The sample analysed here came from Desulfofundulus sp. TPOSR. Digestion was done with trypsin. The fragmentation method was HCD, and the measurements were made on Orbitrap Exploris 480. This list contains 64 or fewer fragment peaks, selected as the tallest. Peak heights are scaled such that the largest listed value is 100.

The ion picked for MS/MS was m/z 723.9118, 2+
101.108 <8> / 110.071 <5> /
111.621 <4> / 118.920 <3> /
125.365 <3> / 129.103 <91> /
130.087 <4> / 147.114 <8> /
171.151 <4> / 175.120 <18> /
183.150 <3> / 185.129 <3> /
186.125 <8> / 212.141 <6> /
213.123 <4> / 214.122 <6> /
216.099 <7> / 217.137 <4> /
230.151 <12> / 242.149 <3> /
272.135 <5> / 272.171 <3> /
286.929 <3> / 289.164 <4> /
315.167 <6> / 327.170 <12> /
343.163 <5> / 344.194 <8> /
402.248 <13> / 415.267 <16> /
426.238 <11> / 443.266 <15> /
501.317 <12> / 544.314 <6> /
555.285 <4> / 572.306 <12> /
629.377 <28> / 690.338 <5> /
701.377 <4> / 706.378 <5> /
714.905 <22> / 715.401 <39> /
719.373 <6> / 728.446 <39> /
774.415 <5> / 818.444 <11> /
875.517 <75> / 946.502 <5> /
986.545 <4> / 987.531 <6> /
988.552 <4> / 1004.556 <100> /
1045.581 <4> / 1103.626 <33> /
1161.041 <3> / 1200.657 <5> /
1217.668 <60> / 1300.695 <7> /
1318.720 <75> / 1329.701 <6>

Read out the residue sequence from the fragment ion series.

With m/z 723.9118 and charge 2+, the precursor has a neutral mass of 1445.809 Da.

y series read C-terminus first; origin at water plus a proton (19.018):
y1 175.120: +156.102 = R
y2 289.164: +114.044 = N
y3 402.248: +113.084 = L/I
y4 501.317: +99.069 = V
y5 629.377: +128.060 = Q
y6 728.446: +99.069 = V
y7 875.517: +147.071 = F
y8 1004.556: +129.039 = E
y9 1103.626: +99.070 = V
y10 1217.668: +114.042 = N
y11 1318.720: +101.052 = T
The whole peptide (MH+) lies 128.10 above the last y ion, matching K

b ions read from the N-terminal end; the starting point is a proton (1.007):
b2 230.151: +229.144 = maybe K + T; order not shown
b3 344.194: +114.043 = N
b4 443.266: +99.072 = V
b5 572.306: +129.040 = E
b6 719.373: +147.067 = F
b7 818.444: +99.071 = V
b8 946.502: +128.058 = Q
b9 1045.581: +99.079 = V
Last b ion to whole peptide (MH+, less water): 383.22 = an open gap

Peptide match KTNVEFVQVLNR; calc. mass 1445.799 Da. Telling L from I takes more than these masses.

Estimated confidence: almost certain
Explained peaks: 1004.556 [y8], 875.517 [y7], 1318.720 [y11], 1217.668 [y10], 715.401 [precursor-NH3++], 728.446 [y6], 1103.626 [y9], 629.377 [y5], 714.905 [precursor-H2O++], 175.120 [y1], 415.267 [a4], 443.266 [b4], 402.248 [y3], 327.170 [b3-NH3], 230.151 [b2], 572.306 [b5], 501.317 [y4], 818.444 [b7], 426.238 [b4-NH3], 186.125 [int. NV-CO], 101.108 [a1], 344.194 [b3], 216.099 [int. TN], 315.167 [int. TNV], 987.531 [y8-NH3], 544.314 [a5], 214.122 [int. NV], 212.141 [b2-H2O], 719.373 [b6], 343.163 [int. NVE], 946.502 [b8], 272.135 [y2-NH3], 1045.581 [b9], 555.285 [b5-NH3], 289.164 [y2], 986.545 [y8-H2O], 213.123 [b2-NH3]